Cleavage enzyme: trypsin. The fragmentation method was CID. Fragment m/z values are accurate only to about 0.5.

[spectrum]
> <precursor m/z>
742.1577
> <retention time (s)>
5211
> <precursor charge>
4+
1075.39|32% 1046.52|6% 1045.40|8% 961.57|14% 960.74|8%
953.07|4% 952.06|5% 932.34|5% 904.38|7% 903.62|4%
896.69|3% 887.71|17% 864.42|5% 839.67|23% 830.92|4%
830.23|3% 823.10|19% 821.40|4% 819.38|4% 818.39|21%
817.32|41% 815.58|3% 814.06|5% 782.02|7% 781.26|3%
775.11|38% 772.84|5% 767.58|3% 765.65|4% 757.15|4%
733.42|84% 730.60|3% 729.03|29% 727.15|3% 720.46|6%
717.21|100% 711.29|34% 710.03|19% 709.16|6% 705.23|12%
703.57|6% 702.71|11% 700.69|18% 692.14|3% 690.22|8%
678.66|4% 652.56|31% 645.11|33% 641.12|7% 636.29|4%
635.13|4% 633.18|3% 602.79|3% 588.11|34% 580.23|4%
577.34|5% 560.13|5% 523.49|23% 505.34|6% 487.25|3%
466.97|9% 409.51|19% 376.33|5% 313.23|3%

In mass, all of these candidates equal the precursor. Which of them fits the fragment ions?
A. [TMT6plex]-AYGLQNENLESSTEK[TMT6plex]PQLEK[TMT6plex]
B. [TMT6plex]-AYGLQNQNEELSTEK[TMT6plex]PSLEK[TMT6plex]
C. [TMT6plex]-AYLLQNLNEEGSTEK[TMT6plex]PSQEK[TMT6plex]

Candidate C: [TMT6plex]-AYLLQNLNEEGSTEK[TMT6plex]PSQEK[TMT6plex].

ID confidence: 0.99
Annotation:
409.51 → y5 2+ or b5 2+
466.97 → b6 2+
487.25 → y2-H2O
523.49 → b7 2+
577.34 → b3
588.11 → y6 2+
633.18 → y3
652.56 → y7 2+
690.22 → b4
700.69 → b10-H2O 2+ or b10-NH3 2+
702.71 → y8 2+
729.03 → b11-H2O 2+
775.11 → y10 2+
817.32 → y5
823.10 → b13-H2O 2+
839.67 → y11 2+
887.71 → b14-H2O 2+ or b14-NH3 2+
932.34 → b6
960.74 → y13 2+
1045.40 → b7
1046.52 → b7 13C
1075.39 → b15 2+